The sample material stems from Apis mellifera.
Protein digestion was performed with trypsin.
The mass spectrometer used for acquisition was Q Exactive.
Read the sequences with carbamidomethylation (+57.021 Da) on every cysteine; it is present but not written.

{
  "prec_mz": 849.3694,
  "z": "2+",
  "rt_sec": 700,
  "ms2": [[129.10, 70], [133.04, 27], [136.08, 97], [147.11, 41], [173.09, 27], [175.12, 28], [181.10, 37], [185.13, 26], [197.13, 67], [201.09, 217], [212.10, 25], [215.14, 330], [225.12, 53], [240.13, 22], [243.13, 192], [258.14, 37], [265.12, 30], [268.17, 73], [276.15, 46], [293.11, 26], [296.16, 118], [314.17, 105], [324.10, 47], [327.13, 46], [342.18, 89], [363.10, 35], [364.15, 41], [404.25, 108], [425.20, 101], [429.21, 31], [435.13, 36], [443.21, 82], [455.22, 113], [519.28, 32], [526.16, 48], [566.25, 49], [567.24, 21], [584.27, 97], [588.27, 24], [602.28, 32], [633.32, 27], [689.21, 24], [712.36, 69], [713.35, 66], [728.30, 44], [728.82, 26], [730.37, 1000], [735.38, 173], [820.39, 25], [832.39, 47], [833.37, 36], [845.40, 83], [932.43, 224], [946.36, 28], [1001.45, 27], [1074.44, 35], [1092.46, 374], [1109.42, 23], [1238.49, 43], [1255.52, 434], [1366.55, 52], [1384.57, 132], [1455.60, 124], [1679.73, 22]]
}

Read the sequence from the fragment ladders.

The neutral mass calculated from the precursor m/z 849.3694 and charge 2+ is 1696.724 Da.

y series from the C-terminal end, starting value H2O + H+ (19.018):
y1 147.11: +128.09 = K
y2 276.15: +129.04 = E
y3 404.25: +128.10 = K
y4 519.28: +115.03 = D
y5 633.32: +114.04 = N
y6 730.37: +97.05 = P
y7 845.40: +115.03 = D
y8 932.43: +87.03 = S
y9 1092.46: +160.03 = C(+57.02)
y10 1255.52: +163.06 = Y
y11 1384.57: +129.05 = E
y12 1455.60: +71.03 = A
Subtract the last y ion from the whole peptide (MH+): 242.13 = a gap (could be E + L/I, or K + N, in either order)

Take a proton (1.007) as the start and read the b series from the N-terminus:
b2 243.13: +242.12 = a gap (could be E + L/I, or K + N, in either order)
b3 314.17: +71.04 = A
b4 443.21: +129.04 = E

These singly charged ions give only part of the sequence: <gap 242.12>AEYCSDPNDKEK.

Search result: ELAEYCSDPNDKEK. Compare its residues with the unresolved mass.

The gap of 242.12 is EL, calculated 242.127.
The whole peptide comes to 1696.725 Da, against 1696.724 measured.

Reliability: high
Marked peaks:
147.11,y1
276.15,y2
404.25,y3
519.28,y4
633.32,y5
730.37,y6
845.40,y7
932.43,y8
1092.46,y9
1255.52,y10
1384.57,y11
1455.60,y12
728.30,y12^2+
243.13,b2
314.17,b3
443.21,b4
129.10,y1-18
258.14,y2-18
712.36,y6-18
713.35,y6-17
1238.49,y10-17
1366.55,y11-18
225.12,b2-18
296.16,b3-18
425.20,b4-18
588.27,b5-18
215.14,a2
173.09,internal AE-28
185.13,internal LA
201.09,internal AE
212.10,internal PN
265.12,internal EY-28
293.11,internal EY
324.10,internal YC
327.13,internal DPN
363.10,internal CSD
364.15,internal AEY
455.22,internal PNDK
526.16,internal YCSD
584.27,internal PNDKE
133.04,C(cam) immonium
136.08,Y immonium